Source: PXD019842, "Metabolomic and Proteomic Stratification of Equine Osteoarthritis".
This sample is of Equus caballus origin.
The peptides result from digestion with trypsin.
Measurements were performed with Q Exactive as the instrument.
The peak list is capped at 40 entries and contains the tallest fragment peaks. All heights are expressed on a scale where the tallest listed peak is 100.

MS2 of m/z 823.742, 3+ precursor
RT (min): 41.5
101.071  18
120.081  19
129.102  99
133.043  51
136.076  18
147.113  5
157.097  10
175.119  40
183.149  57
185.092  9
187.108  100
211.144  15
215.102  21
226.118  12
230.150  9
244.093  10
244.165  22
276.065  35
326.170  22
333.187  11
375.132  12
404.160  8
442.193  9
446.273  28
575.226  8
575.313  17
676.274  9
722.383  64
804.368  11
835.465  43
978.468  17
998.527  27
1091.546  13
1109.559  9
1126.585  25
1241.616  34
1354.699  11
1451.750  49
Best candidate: DVC[+57.0215]DKGNTKPIDQYIFELSAR - 99%
Monoisotopic mass: 2468.2006 Da; Share of listed intensity explained: 77%; Bonds covered: 13 of 20; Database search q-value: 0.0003; Source protein: Vitamin D-binding protein (GC, F6T0P6); Position in protein: 347-367; Precursor neutral mass: 2468.204 Da; Stretches of unproven order: D1-V2, D4-K9, S19-A20
Peak annotations:
ion	m/z
imm Q	101.071
imm F	120.081
imm C(cam)	133.043
imm Y	136.076
y1	175.119
int(PI-CO)	183.149
a2	187.108
int(PI)	211.144
b2	215.102
int(TK)	230.150
int(DQ)	244.093
int(C[+57.0215]D)	276.065
int(PID)	326.170
y3	333.187
b3	375.132
int(C[+57.0215]DK)	404.160
y4	446.273
y5	575.313
y6	722.383
y7	835.465
y8	998.527
y9-NH3	1109.559
y9	1126.585
y10	1241.616
y11	1354.699
y12	1451.750